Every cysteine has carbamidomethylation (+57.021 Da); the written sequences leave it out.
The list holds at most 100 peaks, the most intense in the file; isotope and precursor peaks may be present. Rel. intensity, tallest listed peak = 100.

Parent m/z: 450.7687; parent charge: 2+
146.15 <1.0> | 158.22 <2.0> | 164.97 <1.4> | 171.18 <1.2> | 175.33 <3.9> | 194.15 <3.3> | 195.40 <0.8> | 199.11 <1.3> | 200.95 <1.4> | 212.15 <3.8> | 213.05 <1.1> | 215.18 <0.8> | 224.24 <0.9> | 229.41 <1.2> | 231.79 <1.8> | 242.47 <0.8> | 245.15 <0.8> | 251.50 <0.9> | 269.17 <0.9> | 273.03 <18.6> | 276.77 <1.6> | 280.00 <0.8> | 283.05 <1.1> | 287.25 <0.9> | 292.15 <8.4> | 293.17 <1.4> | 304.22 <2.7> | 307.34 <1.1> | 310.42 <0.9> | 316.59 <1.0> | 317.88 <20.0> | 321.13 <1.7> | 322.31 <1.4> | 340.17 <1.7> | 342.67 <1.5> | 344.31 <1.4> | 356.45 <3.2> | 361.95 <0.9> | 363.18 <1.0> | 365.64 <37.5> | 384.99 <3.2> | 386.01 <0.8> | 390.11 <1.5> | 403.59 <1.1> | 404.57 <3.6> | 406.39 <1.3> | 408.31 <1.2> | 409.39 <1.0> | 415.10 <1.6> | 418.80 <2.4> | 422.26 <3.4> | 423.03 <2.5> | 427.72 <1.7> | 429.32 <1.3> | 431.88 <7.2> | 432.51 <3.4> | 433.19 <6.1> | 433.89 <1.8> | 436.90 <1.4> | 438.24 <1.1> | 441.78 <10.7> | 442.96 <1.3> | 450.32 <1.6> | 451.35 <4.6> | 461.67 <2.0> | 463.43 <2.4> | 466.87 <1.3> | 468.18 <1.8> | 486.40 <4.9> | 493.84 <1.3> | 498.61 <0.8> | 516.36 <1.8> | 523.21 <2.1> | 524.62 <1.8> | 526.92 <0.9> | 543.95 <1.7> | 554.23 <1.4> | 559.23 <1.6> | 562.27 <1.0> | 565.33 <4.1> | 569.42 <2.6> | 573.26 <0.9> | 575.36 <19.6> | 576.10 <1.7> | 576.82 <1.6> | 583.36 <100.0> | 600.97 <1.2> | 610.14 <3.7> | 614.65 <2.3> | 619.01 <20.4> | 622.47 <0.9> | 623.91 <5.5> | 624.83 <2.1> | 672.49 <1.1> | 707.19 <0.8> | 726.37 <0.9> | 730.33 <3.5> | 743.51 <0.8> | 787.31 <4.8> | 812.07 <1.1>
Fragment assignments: 292.15 (y5++), 317.88 (b3+), 365.64 (y6++), 441.78 (prec-H2O++), 486.40 (y4+), 565.33 (y5-H2O+), 583.36 (y5+), 730.33 (y6+), 787.31 (y7+)
Likeliest peptide: LGFPTPIR
Chance of being right: 99%
Monoisotopic mass: 899.5229 Da | Precursor error: -0.0 ppm | Intensity explained: 47% | Backbone bonds with an ion: 4 of 7 | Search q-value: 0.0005 | Protein's organism: Trichococcus patagoniensis | Observed mass: 899.523 Da

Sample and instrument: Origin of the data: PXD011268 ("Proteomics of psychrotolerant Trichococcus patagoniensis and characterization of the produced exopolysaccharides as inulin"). Sample source (organism): Trichococcus patagoniensis. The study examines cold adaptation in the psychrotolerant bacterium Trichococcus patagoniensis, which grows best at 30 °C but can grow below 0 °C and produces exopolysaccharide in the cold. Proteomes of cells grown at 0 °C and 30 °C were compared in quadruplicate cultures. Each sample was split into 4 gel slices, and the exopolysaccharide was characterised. Sample conditions: strain: DSM 18806T; material: cells; treatment: growth at 30 °C; extract: French press lysate, in-gel tryptic digest; fraction: gel slice b. Enzyme used for proteolysis: trypsin. The instrument was LTQ Orbitrap, and the fragmentation method was CID. Fragment m/z values are accurate only to about 0.5.